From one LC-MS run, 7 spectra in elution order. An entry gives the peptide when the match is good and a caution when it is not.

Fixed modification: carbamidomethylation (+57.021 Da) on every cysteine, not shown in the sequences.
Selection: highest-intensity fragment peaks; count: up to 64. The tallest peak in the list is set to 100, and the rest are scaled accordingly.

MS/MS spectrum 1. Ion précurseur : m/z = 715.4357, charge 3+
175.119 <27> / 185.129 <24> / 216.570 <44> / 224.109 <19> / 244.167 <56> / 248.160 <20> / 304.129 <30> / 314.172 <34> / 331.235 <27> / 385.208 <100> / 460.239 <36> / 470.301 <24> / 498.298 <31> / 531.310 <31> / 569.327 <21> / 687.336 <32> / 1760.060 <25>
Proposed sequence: unknown

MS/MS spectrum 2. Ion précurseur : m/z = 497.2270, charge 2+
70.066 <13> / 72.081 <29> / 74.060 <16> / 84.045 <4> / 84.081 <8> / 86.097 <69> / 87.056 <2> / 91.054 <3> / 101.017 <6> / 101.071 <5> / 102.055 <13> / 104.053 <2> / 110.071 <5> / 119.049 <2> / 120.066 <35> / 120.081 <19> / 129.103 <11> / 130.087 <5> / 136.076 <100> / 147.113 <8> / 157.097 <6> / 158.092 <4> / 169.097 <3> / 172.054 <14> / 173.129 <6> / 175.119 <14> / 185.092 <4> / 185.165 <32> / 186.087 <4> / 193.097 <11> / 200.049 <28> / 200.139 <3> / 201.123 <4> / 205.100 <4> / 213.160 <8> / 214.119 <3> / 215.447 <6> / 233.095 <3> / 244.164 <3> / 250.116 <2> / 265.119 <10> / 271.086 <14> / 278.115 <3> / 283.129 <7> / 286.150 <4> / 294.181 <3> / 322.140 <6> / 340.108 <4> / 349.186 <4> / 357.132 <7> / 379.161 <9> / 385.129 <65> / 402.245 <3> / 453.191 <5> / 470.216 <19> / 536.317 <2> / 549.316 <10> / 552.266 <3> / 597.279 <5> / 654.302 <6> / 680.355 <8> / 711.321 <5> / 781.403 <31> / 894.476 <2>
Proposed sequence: no reliable match

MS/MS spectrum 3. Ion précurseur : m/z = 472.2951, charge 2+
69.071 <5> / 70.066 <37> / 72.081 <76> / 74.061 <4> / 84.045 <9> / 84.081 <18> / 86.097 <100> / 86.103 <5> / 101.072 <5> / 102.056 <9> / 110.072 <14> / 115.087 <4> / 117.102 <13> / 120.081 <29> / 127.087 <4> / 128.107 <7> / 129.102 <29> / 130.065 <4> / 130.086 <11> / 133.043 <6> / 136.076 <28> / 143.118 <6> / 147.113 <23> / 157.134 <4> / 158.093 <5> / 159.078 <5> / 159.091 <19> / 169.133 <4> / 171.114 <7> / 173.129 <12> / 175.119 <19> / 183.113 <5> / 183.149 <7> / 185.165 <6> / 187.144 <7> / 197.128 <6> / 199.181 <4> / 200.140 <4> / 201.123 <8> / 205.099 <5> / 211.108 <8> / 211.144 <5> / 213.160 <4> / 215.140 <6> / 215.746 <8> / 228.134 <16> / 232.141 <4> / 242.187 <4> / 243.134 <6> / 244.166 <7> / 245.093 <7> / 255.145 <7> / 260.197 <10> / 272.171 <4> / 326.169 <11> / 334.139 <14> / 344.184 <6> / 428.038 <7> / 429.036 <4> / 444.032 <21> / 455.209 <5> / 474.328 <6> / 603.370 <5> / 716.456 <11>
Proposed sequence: VQLETIIK
ID confidence: 80%
Lower-ranked matches: none of these (20%)
Ion assignments: 72.081 imm. V; 74.061 imm. T; 84.045 imm. E-H2O; 84.081 imm. K-NH3; 86.097 imm. L/I; 101.072 imm. Q; 102.056 imm. E; 129.102 y(1)-H2O; 130.086 y(1)-NH3; 147.113 y(1); 200.140 a(2); 211.108 b(2)-NH3; 228.134 b(2); 242.187 y(2)-H2O; 260.197 y(2); 326.169 int(LET-H2O); 344.184 int(LET); 474.328 y(4); 603.370 y(5); 716.456 y(6)

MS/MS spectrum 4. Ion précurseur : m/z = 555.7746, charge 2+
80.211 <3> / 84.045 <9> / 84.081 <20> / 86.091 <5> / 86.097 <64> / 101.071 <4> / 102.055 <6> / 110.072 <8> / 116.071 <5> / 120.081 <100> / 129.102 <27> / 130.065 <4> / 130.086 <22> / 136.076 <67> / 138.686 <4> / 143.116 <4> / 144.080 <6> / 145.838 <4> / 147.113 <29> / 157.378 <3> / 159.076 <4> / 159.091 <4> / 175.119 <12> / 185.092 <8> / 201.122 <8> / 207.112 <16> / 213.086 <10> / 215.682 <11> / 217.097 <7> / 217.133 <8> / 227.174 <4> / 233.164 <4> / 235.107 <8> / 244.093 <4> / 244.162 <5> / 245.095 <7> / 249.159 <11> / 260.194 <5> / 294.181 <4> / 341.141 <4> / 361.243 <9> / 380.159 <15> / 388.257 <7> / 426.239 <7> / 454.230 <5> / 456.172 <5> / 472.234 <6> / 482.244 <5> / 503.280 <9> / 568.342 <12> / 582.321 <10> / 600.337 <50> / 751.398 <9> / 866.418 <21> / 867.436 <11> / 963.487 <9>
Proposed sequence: FPDENFTLK
ID confidence: 85%
Lower-ranked matches: none of these (15%)
Precursor error: -4.2 ppm
Intensity explained: 48%
Protein's organism: Homo sapiens
Ion assignments: 84.045 imm. E-H2O; 84.081 imm. K-NH3; 86.097 imm. L/I; 102.055 imm. E; 120.081 imm. F; 129.102 y(1)-H2O; 130.086 y(1)-NH3; 147.113 y(1); 217.133 a(2); 260.194 y(2); 361.243 y(3); 456.172 int(PDEN); 482.244 y(8)^2; 751.398 y(6); 866.418 y(7); 963.487 y(8)

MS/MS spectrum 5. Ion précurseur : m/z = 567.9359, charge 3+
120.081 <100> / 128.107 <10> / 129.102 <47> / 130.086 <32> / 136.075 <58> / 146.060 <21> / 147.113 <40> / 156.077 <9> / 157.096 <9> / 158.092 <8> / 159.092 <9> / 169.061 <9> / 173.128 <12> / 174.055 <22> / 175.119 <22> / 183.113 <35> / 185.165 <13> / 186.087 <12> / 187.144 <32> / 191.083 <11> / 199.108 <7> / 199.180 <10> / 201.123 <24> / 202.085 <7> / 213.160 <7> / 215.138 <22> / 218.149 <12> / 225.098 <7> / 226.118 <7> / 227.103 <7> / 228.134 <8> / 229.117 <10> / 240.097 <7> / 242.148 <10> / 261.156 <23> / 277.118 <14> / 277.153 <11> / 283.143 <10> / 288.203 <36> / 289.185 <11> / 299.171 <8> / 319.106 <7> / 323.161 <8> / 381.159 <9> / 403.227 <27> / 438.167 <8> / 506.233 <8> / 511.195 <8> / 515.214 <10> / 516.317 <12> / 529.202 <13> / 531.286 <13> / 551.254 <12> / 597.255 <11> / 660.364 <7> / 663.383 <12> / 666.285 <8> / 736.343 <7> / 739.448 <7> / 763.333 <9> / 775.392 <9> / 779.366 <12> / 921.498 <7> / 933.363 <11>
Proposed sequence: no peptide assigned

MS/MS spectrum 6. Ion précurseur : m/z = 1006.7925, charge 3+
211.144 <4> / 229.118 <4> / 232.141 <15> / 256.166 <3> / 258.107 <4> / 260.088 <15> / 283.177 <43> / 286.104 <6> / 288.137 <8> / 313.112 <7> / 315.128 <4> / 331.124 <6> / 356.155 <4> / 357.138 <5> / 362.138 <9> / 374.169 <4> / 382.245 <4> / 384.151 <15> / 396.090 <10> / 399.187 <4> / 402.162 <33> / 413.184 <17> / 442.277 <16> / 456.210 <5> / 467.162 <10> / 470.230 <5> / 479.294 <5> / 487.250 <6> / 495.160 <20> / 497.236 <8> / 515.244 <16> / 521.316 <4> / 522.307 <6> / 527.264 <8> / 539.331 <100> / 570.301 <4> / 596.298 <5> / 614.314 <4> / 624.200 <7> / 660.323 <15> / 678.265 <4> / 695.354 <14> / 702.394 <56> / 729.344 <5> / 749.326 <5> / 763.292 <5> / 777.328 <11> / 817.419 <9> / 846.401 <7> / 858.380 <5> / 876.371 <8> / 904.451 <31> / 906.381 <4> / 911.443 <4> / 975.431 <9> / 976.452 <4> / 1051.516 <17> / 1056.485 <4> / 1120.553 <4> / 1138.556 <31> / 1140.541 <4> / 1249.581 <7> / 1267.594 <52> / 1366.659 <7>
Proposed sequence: unknown

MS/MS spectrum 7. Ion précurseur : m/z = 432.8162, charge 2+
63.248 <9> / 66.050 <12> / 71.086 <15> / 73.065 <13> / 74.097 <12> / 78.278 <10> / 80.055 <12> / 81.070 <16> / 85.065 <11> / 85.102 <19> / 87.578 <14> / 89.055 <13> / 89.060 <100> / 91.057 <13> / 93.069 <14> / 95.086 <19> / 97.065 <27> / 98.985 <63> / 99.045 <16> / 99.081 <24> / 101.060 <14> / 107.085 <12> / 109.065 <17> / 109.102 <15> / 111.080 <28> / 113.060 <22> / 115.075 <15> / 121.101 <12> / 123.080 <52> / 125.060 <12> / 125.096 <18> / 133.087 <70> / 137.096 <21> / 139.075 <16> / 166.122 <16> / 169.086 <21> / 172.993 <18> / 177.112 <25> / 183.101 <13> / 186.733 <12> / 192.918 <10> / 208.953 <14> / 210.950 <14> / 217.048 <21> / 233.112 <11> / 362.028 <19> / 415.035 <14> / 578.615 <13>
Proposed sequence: unknown

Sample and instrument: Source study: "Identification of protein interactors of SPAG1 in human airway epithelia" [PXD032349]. The sample derives from Homo sapiens. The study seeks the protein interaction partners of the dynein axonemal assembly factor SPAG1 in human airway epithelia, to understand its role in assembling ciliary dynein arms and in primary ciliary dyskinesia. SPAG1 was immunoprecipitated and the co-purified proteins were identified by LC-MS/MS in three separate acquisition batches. Cleavage enzyme: trypsin. The fragmentation method was HCD, and the measurements were made on Q Exactive HF.